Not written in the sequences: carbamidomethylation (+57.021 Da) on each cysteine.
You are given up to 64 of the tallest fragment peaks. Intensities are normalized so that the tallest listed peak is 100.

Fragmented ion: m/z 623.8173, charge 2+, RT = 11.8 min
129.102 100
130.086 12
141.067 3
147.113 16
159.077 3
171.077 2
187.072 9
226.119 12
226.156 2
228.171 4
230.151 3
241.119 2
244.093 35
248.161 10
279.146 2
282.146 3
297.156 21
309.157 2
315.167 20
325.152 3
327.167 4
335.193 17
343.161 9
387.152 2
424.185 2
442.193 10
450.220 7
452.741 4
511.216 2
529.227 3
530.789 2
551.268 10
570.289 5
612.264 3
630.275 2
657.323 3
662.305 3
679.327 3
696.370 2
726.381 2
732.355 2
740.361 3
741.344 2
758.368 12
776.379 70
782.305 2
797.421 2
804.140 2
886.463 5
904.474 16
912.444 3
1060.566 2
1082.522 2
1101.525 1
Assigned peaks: 129.102 (y1-H2O) | 130.086 (y1-NH3) | 147.113 (y1) | 159.077 (a2) | 187.072 (b2) | 226.119 (int(PQ)) | 226.156 (int(KP)) | 228.171 (int(VK)) | 230.151 (y2-H2O) | 244.093 (b3) | 248.161 (y2) | 309.157 (int(PQT-H2O)) | 315.167 (a4) | 325.152 (b4-H2O) | 327.167 (int(PQT)) | 335.193 (y3) | 343.161 (b4) | 442.193 (int(PQTN[Deamidated])) | 450.220 (y4) | 452.741 (y8++) | 529.227 (int(PQTN[Deamidated]S)) | 530.789 (y10++) | 551.268 (y5) | 630.275 (int(PQTN[Deamidated]ST)) | 662.305 (y6-NH3) | 679.327 (y6) | 696.370 (b7) | 758.368 (y7-H2O) | 776.379 (y7) | 797.421 (b8) | 886.463 (y8-H2O) | 904.474 (y8) | 912.444 (b9) | 1060.566 (y10) | 1082.522 (b11-H2O)
Candidate peptides:
- ADGVKPQTN[Deamidated]STK 0.99
Monoisotopic mass: 1245.6201 Da | Mass error: -0.0 ppm | Intensity explained: 87% | Backbone bonds with an ion: 10 of 11 | Protein match: Calcium/calmodulin-dependent protein kinase type II subunit beta (CAMK2B, Q13554) | Protein positions: 349-360 | Order taken from the database: A1-D2

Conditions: The sample originates from Homo sapiens. Conditions of this sample: clinical group: histologically normal; time: adult; material: frontal cortex; extract: SDS-PAGE gel protein fractionation; method: gel fractionation, LTQ Orbitrap Elite; fraction: 13. Digestion enzyme: trypsin. Tandem mass spectra were obtained by HCD.